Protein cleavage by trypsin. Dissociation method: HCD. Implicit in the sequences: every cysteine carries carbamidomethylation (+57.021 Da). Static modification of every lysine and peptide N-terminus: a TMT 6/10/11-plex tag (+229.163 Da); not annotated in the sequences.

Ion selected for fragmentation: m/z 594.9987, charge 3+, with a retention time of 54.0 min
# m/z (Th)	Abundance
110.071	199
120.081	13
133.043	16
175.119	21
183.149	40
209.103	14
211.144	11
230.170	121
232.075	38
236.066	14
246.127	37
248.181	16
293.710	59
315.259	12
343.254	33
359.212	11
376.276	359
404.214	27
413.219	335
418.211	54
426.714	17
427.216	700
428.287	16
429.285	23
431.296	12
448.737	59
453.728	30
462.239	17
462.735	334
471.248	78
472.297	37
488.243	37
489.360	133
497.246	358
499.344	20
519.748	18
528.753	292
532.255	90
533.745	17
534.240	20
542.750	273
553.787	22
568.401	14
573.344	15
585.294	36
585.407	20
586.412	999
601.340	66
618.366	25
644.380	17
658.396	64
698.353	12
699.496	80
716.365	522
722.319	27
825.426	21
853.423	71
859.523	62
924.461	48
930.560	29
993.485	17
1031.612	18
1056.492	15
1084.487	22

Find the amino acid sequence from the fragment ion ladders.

The neutral mass is 1781.974 Da for the 3+ precursor at m/z 594.9987.

y fragments, read from the C-terminus, starting with one water and one proton (19.018):
y1 376.276: +357.258 = K(+229.16)
y2 489.360: +113.084 = L/I
y3 586.412: +97.052 = P
y4 699.496: +113.084 = L/I
y5 859.523: +160.027 = C(+57.02)
y6 930.560: +71.037 = A
From the last y ion to the whole peptide (MH+): 852.42 = residues left unassigned

b series read N-terminus first; origin at a proton (1.007):
b1 343.254: +342.247 = L/I with the terminal +229.16
b2 472.297: +129.043 = E
b3 601.340: +129.043 = E
b4 716.365: +115.025 = D
b5 853.423: +137.058 = H
b6 924.461: +71.038 = A
b7 1084.487: +160.026 = C(+57.02)

The matching sequence is LEEDHACIPIK, which has a calculated mass of 1781.975 Da. Note that the steps do not separate L from I.

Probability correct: 99%
Identified fragments:
* 586.412 = y(3)
* 427.216 = b(5) 2+
* 716.365 = b(4)
* 376.276 = y(1)
* 462.735 = b(6) 2+
* 542.750 = b(7) 2+
* 110.071 = immonium H
* 489.360 = y(2)
* 230.170 = intact tag
* 699.496 = y(4)
* 853.423 = b(5)
* 601.340 = b(3)
* 859.523 = y(5)
* 293.710 = y(3) 2+
* 418.211 = b(5)-H2O 2+
* 924.461 = b(6)
* 183.149 = internal-IP-CO
* 232.075 = internal-AC
* 472.297 = b(2)
* 343.254 = b(1)
* 453.728 = b(6)-H2O 2+
* 930.560 = y(6)
* 1084.487 = b(7)
* 825.426 = a(5)
* 533.745 = b(7)-H2O 2+
* 133.043 = immonium C(cam)
* 1056.492 = a(7)
* 573.344 = a(3)
* 568.401 = y(3)-H2O
* 209.103 = internal-HA
* 698.353 = b(4)-H2O
* 315.259 = a(1)
* 211.144 = internal-IP